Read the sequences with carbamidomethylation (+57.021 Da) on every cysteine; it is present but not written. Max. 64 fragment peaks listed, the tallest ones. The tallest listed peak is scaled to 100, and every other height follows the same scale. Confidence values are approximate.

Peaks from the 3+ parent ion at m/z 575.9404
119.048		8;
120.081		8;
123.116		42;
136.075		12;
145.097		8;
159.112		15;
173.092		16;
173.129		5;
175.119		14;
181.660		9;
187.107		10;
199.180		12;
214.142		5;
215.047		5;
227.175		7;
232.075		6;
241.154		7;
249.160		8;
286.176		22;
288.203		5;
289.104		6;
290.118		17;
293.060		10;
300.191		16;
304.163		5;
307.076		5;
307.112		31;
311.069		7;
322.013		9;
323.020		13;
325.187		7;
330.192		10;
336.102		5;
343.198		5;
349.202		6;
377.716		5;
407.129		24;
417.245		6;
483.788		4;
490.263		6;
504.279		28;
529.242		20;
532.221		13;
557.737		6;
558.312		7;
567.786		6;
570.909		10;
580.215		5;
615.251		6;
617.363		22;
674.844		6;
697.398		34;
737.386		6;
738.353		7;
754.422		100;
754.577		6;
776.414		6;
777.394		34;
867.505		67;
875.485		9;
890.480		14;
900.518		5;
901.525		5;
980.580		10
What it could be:
* ACFSNAGQLCISIER (almost certain)
Modifications: only the fixed ones
Theoretical neutral mass: 1724.7974 Da
Explained intensity: 17%
Bond coverage: 9 of 14
Protein match: Putative succinate-semialdehyde dehydrogenase [NADP(+)] 2 (gabD2, P9WNX7)
Residues: 279-293
Residues the ladder does not order: A1-C2, F3-N5, A6-Q8
Matched peaks: 120.081 (imm. F); 175.119 (y1+); 232.075 (b2+); 304.163 (y2+); 417.245 (y3+); 504.279 (y4+); 580.215 (b5+); 617.363 (y5+); 777.394 (y6+); 890.480 (y7+)

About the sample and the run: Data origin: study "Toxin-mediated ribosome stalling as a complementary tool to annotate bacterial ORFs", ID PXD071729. Species sampled: Mycobacterium tuberculosis H37Rv. Proteolysis was carried out with trypsin. These spectra were measured on Orbitrap Eclipse.